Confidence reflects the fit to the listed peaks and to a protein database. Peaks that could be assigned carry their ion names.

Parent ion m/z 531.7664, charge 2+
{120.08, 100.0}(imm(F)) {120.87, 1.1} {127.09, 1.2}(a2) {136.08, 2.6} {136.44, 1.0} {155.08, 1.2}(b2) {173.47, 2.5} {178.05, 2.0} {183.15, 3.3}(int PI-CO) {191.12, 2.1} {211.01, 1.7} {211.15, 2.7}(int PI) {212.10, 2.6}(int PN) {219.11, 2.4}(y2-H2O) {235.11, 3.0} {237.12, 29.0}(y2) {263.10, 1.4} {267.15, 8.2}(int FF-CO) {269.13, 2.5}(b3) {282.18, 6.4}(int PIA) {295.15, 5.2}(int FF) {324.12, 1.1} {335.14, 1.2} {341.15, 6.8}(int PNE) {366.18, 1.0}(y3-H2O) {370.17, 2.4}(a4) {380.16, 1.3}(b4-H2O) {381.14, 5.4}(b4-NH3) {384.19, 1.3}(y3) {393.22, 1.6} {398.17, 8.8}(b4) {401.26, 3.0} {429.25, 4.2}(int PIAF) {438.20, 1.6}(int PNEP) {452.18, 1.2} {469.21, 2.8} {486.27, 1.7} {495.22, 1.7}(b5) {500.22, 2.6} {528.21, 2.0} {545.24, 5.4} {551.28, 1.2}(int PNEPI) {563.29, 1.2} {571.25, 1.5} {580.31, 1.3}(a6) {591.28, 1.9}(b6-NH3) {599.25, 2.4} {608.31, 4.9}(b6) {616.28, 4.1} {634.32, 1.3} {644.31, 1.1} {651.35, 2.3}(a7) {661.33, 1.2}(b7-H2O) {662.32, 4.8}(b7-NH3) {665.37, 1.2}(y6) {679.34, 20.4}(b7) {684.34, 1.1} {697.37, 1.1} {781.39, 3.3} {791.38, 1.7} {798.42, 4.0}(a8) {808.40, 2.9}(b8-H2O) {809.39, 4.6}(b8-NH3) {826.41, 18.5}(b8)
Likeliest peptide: GPNEPIAFFA
Conf.: 0.99
Other possibilities: -
Mods: none | Elemental formula: C51H71N11O14 | Calculated mass: 1061.5182 Da | Error: +0.0 ppm | Explained intensity: 82% | Bonds covered: 7 of 9 | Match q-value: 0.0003 | Measured neutral mass: 1061.518 Da | Specificity: one end was not made by the enzyme

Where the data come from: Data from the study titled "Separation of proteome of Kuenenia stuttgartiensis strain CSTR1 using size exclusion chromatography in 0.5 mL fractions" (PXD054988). Sampled organism(s): Candidatus Kuenenia stuttgartensis. The sample: run type: fraction series; strain: CSTR1; material: cell extract; extract: size exclusion fraction F3 (0.5 mL); fraction: F3. Protein cleavage by trypsin. Mass spectrometer Orbitrap Fusion, fragmentation HCD.